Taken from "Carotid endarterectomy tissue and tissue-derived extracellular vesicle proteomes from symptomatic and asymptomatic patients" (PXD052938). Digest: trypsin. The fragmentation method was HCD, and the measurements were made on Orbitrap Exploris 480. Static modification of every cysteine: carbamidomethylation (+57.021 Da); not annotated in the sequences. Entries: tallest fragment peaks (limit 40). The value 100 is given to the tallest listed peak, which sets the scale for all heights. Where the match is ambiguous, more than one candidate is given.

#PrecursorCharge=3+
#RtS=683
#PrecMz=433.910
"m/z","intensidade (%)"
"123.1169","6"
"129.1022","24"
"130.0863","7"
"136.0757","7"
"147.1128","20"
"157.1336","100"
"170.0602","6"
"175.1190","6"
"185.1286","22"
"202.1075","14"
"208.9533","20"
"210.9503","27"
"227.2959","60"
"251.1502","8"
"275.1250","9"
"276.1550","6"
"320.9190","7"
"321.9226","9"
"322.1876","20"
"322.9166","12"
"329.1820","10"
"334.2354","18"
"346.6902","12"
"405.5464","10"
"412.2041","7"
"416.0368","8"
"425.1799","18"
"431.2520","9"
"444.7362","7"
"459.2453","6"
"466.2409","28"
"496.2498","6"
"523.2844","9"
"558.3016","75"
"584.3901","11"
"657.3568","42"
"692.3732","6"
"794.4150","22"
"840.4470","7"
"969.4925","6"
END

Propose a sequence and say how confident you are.
AIAIHHPNVAEK
Assignment confidence: almost certain, 99%

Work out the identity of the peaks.
129.1022 [y1-H2O], 130.0863 [y1-NH3], 147.1128 [y1], 157.1336 [a2], 185.1286 [b2], 251.1502 [int IH], 275.1250 [int HH], 276.1550 [y2], 322.1876 [b6^2], 329.1820 [y6^2], 459.2453 [int AIHH], 466.2409 [y8^2], 558.3016 [y10^2], 657.3568 [y6], 794.4150 [y7]